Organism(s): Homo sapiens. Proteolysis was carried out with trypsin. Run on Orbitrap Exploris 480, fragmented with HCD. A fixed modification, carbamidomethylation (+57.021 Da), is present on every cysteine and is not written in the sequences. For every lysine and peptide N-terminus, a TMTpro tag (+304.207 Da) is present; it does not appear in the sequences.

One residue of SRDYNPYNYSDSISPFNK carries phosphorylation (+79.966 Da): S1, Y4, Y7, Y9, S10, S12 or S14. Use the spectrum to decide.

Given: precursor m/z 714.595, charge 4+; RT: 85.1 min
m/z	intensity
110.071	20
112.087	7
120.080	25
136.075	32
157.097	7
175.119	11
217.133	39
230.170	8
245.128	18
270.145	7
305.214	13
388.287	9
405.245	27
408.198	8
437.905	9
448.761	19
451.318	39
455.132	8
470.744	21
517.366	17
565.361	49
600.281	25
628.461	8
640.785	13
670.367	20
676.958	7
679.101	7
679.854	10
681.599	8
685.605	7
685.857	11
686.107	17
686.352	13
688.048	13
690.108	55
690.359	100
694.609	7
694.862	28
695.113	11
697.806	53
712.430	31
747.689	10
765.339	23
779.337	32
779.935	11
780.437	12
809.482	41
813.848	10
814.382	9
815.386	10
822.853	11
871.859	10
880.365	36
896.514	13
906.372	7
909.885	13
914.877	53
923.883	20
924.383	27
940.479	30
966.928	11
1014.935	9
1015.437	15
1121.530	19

So it is Y7: SRDYNPY(+79.97)NYSDSISPFNK. Looking at b7++ at 640.785 and b8++ at 697.806, the match is with Y7, not with Y9. A fit to b5++ at 470.744 and b5 at 940.479 is obtained with Y7 and not with Y4. The signal assigned to b7++ at 640.785, b8++ at 697.806 and b9++ at 779.337 is compatible with Y7 and not with S10.

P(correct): 0.98
Explained peaks:
451.318	y1
565.361	y2
712.430	y3
809.482	y4
405.245	y4++
896.514	y5
448.761	y5++
940.479	b5
470.744	b5++
640.785	b7++
697.806	b8++
779.337	b9++
822.853	b10++
880.365	b11++
923.883	b12++
813.848	b10-H2O++
871.859	b11-NH3++
914.877	b12-H2O++
1014.935	b14-H2O++
217.133	int(PF-CO)
245.128	int(PF)
455.132	int(NPY(+79.97))
112.087	imm(R-NH3)
120.080	imm(F)
136.075	imm(Y)
305.214	tag ion
924.383	b12++ iso1
1015.437	b14-H2O++ iso1